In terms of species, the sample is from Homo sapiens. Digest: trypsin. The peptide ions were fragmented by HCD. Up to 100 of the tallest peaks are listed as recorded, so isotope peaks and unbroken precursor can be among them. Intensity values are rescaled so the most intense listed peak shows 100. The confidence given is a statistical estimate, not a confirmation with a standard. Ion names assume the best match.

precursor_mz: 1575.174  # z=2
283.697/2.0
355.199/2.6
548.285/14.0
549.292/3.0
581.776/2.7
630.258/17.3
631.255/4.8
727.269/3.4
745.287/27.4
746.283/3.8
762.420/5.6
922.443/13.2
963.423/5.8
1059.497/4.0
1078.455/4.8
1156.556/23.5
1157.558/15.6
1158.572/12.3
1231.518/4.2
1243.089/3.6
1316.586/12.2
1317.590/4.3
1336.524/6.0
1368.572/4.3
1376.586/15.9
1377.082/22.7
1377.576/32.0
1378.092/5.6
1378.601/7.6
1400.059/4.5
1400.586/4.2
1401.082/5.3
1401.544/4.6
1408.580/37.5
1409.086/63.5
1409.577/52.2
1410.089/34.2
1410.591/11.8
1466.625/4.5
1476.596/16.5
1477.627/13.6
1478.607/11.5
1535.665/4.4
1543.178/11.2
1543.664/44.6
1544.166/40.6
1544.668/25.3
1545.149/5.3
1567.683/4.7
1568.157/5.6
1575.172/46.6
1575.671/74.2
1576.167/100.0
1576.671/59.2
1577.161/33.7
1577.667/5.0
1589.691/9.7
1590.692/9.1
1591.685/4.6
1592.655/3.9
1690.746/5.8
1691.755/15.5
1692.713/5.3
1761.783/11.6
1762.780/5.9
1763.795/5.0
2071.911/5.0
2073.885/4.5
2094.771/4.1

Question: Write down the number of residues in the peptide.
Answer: Its length is 26 residues.

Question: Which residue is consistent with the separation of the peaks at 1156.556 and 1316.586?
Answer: Spacing 160.030 -> cysteine (C) with carbamidomethylation, residue mass 160.031.

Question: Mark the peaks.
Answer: 355.199 [IPGS internal], 548.285 [y4], 549.292 [y4 13C], 762.420 [y6], 922.443 [y7], 963.423 [b9], 1059.497 [y8], 1078.455 [b10], 1156.556 [y9], 1157.558 [y9 13C], 1316.586 [y10], 1317.590 [y10 13C], 1376.586 [y23-CH4SO²⁺], 1377.082 [y23-CH4SO²⁺ 13C], 1377.576 [y23-CH4SO²⁺ 13C2], 1400.059 [y23-NH3²⁺], 1408.580 [y23²⁺], 1409.086 [y23²⁺ 13C], 1409.577 [y23²⁺ 13C2], 1410.089 [y23²⁺ 13C3], 1476.596 [y11], 1575.172 [precursor²⁺], 1575.671 [precursor²⁺ 13C], 1576.167 [precursor²⁺ 13C2], 1576.671 [precursor²⁺ 13C3], 1589.691 [y12], 1590.692 [y12 13C], 1591.685 [y12 13C2], 1690.746 [y13], 1761.783 [y14], 1762.780 [y14 13C], 1763.795 [y14 13C2], 2071.911 [y16]

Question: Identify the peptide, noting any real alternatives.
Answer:
- YGIPGSIC(+57.02)DDYM(+15.99)ATLC(+57.02)C(+57.02)PHC(+57.02)TLC(+57.02)QIK (0.99)